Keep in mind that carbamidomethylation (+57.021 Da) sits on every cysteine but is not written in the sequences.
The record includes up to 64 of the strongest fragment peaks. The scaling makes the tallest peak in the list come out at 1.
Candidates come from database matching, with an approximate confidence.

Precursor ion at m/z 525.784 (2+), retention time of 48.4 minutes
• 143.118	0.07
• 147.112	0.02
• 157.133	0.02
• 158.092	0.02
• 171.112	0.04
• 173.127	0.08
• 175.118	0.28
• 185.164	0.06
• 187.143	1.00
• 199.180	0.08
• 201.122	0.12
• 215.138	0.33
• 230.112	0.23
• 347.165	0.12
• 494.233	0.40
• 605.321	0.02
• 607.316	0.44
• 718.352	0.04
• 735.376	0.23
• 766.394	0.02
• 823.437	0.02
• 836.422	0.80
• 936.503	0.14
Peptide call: TLTQLFGDR
Confidence in the match: near certain
Modifications: none
Elemental formula: C46H75N13O15
Intensity explained: 85%
Order not fixed by the main ion series: T1-L2, G7-D8
Annotation: 158.092 (y1-NH3) | 175.118 (y1) | 187.143 (a2) | 215.138 (b2) | 230.112 (int. TQ) | 347.165 (y3) | 494.233 (y4) | 607.316 (y5) | 718.352 (y6-NH3) | 735.376 (y6) | 836.422 (y7)

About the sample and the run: Sample details: organism: Homo sapiens; material: dental calculus (archaeological); extract: SP3 protein extraction, trypsin digest. Cleaved with trypsin. Tandem mass spectra were obtained on Q Exactive.